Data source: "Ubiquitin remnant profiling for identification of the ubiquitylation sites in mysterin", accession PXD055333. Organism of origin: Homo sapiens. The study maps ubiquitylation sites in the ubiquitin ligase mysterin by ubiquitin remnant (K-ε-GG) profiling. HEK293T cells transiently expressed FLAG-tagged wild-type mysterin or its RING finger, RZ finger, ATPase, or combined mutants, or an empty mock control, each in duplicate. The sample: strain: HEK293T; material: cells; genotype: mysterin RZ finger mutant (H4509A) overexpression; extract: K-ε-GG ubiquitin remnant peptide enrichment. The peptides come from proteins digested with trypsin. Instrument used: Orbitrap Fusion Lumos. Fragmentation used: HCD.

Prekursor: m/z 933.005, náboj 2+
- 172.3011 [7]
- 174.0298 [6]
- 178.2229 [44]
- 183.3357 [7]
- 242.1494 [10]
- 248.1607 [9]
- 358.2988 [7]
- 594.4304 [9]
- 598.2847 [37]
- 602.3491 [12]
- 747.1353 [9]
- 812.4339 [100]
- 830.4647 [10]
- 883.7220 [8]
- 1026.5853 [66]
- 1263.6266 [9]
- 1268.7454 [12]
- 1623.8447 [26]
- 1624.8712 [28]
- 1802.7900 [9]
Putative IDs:
  IQPEEK(gg)PVEVSPAVTK: 90%
PTMs: a diglycine remnant of ubiquitin on K6
Formula: C82H137N21O28
Calculated mass: 1863.9942 Da
Cleavages seen: 5 of 15
Protein match: Spartin (SPART, Q8N0X7)
Residues: 460-475
Observed mass: 1863.995 Da
Residues whose order the peaks leave open: I1-Q2, P3-K6, P7-V8, E9-V10, S11-V14, T15-K16
Annotated peaks:
242.1494: b2+
248.1607: y2+
598.2847: internal PEEK(gg)
602.3491: y6+
812.4339: y14++
830.4647: y8+
1026.5853: y10+
1623.8447: y14+